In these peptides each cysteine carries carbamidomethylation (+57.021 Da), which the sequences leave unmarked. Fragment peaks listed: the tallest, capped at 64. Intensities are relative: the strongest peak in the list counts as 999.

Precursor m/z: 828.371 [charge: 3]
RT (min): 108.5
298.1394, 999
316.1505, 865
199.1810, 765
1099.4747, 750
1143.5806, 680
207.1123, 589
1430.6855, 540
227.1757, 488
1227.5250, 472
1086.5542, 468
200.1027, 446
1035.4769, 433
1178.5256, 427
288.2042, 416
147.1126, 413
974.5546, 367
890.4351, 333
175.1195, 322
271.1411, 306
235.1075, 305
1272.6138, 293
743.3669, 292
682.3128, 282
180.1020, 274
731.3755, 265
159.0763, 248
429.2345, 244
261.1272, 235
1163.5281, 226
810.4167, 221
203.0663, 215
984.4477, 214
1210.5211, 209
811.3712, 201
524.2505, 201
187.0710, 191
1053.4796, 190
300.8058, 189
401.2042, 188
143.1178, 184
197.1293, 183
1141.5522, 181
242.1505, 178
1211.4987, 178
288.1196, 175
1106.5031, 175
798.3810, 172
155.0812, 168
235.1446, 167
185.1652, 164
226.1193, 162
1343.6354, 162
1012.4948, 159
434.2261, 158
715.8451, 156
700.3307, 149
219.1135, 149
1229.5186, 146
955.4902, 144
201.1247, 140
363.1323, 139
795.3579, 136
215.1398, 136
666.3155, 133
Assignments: y1 147.1126 | a2 185.1652 | y3-17 316.1505 | y4 434.2261 | y6 682.3128 | b8 955.4902 | y9-18 1035.4769 | y9 1053.4796 | b10 1141.5522
Interpretation: VIHN(deam)EFTLGEECELETM(ox)TGEK, probability 0.75
Neutral mass: 2482.091 Da

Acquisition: Sampled organism(s): Rattus norvegicus. Recorded for this sample: strain: Sprague-Dawley; material: liver; treatment: disulfiram; dose: 100 mg/kg body weight; medium: standard diet; time: 12 weeks. enzyme=trypsin. Fragmentation by HCD; spectra measured on Q Exactive.